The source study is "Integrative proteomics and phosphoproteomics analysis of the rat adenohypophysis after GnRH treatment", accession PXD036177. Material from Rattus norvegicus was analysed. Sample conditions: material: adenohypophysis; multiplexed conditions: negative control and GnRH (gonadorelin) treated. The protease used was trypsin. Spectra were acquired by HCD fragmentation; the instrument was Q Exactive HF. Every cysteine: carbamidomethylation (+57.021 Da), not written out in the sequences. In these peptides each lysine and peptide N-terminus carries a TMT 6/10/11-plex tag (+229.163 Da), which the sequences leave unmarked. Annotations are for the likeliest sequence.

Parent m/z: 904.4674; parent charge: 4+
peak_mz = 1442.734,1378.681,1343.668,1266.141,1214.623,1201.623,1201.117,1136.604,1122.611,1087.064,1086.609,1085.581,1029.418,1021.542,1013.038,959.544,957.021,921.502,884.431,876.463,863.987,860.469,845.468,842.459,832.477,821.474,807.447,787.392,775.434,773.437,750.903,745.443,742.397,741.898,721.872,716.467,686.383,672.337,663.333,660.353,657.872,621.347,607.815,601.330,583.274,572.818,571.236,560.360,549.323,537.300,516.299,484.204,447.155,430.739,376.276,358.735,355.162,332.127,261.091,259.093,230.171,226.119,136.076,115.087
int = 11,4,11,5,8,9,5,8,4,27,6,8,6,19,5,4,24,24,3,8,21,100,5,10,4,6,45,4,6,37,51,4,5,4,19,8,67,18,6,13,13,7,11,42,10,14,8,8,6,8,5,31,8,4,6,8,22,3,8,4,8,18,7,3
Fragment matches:
376.28 → y1
560.36 → y3
716.47 → y4
358.74 → y4^2
959.54 → y6
537.30 → y7^2
572.82 → y8^2
601.33 → y9^2
657.87 → y10^2
686.38 → y11^2
750.90 → y12^2
807.45 → y13^2
863.99 → y14^2
921.50 → y15^2
957.02 → y16^2
1021.54 → y17^2
1087.06 → y18^2
1136.60 → y19^2
1201.12 → y20^2
516.30 → b3
660.35 → b5
773.44 → b6
860.47 → b7
1085.58 → b9
1214.62 → b10
1343.67 → b11
1442.73 → b12
741.90 → y12-18^2
742.40 → y12-17^2
1013.04 → y17-17^2
842.46 → b7-18
745.44 → a6
832.48 → a7
226.12 → internal-PQ
259.09 → internal-EE
261.09 → internal-ME
332.13 → internal-MEA
355.16 → internal-PQE
447.16 → internal-MEAD
484.20 → internal-PQEE
583.27 → internal-PQEEV
230.17 → whole tag
1201.62 → y20^2 M+1
Peptide candidates:
1. ASQGSLSPQEEVMEADLLEGLGANQDRPSK 99%
Molecular formula: C146[13C]8H254N40[15N]2O55S
Calculated monoisotopic mass: 3613.8299 Da
Explained intensity: 84%
Measured neutral mass: 3613.840 Da